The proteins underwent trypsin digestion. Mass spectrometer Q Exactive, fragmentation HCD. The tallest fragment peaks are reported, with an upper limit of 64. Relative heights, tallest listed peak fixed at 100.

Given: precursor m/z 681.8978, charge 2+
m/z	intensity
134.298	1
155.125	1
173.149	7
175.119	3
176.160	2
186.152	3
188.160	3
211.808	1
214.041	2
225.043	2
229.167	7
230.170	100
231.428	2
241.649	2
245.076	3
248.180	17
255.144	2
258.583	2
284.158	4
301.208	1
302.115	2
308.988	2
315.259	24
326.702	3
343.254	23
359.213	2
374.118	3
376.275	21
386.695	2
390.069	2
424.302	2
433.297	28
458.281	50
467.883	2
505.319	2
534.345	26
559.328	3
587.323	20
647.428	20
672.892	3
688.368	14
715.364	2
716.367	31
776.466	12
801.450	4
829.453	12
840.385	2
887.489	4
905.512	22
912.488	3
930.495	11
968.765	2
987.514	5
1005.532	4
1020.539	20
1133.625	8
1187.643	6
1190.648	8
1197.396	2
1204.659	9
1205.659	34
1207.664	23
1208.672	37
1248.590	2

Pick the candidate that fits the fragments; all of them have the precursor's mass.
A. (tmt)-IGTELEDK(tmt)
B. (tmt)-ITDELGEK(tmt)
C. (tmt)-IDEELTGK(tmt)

Answer: C, (tmt)-IDEELTGK(tmt).

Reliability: near certain, 99%
Fragment annotation:
m/z 230.170: intact tag
m/z 245.076: DE internal
m/z 315.259: a1
m/z 343.254: b1
m/z 374.118: DEE internal
m/z 376.275: y1
m/z 433.297: y2
m/z 458.281: b2
m/z 534.345: y3
m/z 559.328: a3
m/z 587.323: b3
m/z 647.428: y4
m/z 672.892: parent-18(2+)
m/z 688.368: a4
m/z 716.367: b4
m/z 776.466: y5
m/z 801.450: a5
m/z 829.453: b5
m/z 905.512: y6
m/z 912.488: b6-18
m/z 930.495: b6
m/z 987.514: b7
m/z 1020.539: y7